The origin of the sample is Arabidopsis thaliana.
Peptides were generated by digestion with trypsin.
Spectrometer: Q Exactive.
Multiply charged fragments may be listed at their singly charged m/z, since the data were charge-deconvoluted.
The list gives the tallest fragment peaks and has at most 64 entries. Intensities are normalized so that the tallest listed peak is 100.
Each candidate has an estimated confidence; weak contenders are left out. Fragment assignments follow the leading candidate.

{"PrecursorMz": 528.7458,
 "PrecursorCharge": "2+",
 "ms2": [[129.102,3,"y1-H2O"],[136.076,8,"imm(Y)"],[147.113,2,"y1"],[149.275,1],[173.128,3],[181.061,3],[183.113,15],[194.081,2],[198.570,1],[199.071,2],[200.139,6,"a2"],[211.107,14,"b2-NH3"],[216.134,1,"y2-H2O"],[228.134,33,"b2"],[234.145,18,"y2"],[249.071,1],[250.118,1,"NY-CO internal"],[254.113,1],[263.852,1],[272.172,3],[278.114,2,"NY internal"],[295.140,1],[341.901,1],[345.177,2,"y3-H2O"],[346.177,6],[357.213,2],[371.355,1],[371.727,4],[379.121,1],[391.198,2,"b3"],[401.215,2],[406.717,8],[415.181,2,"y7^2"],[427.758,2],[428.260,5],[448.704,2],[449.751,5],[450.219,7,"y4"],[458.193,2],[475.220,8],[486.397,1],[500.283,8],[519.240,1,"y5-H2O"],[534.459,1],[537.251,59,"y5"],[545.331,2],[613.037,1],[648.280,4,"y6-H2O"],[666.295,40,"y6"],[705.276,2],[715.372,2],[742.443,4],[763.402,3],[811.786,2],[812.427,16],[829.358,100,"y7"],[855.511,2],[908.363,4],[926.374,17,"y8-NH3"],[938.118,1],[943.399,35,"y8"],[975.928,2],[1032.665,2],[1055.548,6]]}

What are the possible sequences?
LNYESSESK
Reliability: confident, 99%

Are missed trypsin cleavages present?
It has none.